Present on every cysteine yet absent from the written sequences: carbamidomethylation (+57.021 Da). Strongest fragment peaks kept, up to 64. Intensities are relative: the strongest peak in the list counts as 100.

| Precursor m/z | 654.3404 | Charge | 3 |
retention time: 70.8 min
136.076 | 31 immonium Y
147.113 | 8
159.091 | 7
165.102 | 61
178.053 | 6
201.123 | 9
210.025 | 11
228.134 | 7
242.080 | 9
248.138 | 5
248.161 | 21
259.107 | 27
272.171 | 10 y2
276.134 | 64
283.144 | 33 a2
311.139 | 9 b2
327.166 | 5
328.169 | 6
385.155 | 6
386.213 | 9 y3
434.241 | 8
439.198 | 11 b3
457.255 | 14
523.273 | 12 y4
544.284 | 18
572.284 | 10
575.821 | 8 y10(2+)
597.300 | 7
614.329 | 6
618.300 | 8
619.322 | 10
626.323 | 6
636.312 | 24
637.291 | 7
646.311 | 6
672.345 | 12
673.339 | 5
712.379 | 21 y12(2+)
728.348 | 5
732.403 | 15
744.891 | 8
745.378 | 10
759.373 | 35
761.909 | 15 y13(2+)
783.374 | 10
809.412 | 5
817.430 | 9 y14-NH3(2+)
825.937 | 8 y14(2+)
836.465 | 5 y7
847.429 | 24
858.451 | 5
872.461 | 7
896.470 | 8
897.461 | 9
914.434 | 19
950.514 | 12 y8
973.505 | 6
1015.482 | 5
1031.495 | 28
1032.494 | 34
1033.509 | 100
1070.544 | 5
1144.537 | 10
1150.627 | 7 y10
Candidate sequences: {"YFQVLCSINSIIHNPR": 0.99}
Theoretical neutral mass: 1959.9989 Da
Precursor mass error: +0.2 ppm
Explained intensity: 21%
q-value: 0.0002
Protein match: Centrosomal protein of 70 kDa (CEP70, Q8NHQ1)
Observed mass: 1959.999 Da
Order taken from the database: Y1-F2, L5-C6, S7-I8, S10-I12, P15-R16

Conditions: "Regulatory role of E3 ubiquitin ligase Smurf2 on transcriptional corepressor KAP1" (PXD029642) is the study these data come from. Sample origin: Homo sapiens. Experimental condition: strain: HEK293T; material: cells; genotype: FLAG-KAP1 overexpression. Digestion was done with trypsin. Spectra were recorded on Q Exactive using HCD fragmentation.